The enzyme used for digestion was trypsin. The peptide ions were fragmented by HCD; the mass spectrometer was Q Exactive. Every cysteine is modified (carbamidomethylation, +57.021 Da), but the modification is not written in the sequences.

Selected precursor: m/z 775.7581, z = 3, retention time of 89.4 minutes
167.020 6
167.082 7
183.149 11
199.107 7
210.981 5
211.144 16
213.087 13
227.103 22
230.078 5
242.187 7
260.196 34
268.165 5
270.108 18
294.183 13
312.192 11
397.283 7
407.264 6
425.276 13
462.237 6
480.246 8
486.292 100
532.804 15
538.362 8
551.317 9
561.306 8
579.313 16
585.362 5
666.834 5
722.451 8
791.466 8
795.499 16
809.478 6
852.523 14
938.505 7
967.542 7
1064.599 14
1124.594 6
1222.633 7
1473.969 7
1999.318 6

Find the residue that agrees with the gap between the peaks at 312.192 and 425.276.
That is a gap of 113.084, so it matches leucine or isoleucine (L/I) (residue mass 113.084).

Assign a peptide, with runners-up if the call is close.
  LPTILTTSFETGPN(+0.98)GPLVPELK | confident

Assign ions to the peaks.
486.29 y4; 260.20 y2; 227.10 PE internal; 270.11 GPN(+0.98) internal; 579.31 PN(+0.98)GPLV internal; 795.50 y7; 211.14 b2; 532.80 y10^2; 852.52 y8; 1064.60 y10; 213.09 PN(+0.98) internal; 425.28 b4; 294.18 b3-H2O; 312.19 b3; 183.15 a2; 538.36 b5; 480.25 PN(+0.98)GPL internal; 561.31 y11^2; 722.45 b7-H2O; 199.11 PT internal; 397.28 a4; 967.54 y9; 242.19 y2-H2O; 809.48 b8-H2O; 407.26 b4-H2O; 268.17 GPL internal; 585.36 y5

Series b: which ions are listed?
b2, b3, b4 and b5.

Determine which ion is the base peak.
The signal at m/z 486.292 is annotated y4: the last 4 residues (PELK), charge 1+.

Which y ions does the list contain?
y2, y4, y5, y7, y8, y9, y10 and y11.